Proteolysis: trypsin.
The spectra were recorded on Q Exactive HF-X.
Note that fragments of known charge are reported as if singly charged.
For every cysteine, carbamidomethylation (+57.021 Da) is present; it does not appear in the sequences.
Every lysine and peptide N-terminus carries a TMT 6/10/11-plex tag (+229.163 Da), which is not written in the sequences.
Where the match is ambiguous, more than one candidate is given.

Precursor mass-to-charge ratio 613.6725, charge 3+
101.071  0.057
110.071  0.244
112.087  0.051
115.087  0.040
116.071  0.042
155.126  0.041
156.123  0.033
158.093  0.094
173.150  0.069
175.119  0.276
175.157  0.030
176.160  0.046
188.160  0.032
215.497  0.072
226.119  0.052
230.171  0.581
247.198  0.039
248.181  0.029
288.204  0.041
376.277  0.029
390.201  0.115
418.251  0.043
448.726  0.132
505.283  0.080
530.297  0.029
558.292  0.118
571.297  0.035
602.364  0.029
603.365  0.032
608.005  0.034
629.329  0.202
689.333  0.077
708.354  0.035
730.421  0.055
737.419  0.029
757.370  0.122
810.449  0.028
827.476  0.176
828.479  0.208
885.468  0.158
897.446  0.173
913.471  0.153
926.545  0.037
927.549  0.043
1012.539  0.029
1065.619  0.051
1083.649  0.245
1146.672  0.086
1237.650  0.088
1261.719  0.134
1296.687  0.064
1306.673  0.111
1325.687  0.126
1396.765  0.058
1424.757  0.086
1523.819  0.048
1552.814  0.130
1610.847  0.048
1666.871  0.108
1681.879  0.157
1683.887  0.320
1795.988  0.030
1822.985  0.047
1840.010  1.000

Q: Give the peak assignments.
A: y1 +R 175.119; y2 +I 288.204; y5 +SVQ 602.364; y6 +Q 730.421; y7 +P 827.476; y8 +V 926.545; b2 +ST 418.251; b3 +S 505.283; b5 +HD 757.370; b6 +R 913.471; b7 +V 1012.539; b9 +PQ 1237.650; y1-NH3 158.093; y7-NH3 810.449; y9-NH3 1065.619; b6-NH3++ 448.726; b10-H2O 1306.673; immonium Q 101.071; immonium H 110.071; immonium R-NH3 112.087; whole tag 230.171; y8 M+1 927.549

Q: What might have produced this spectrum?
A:
1) STSHDRVPQSVQIR [0.99]

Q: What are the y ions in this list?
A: y1, y2, y5, y6, y7 and y8.

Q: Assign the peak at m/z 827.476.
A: The peak at m/z 827.476 belongs to y7, i.e. the last 7 residues (PQSVQIR), charge 1+.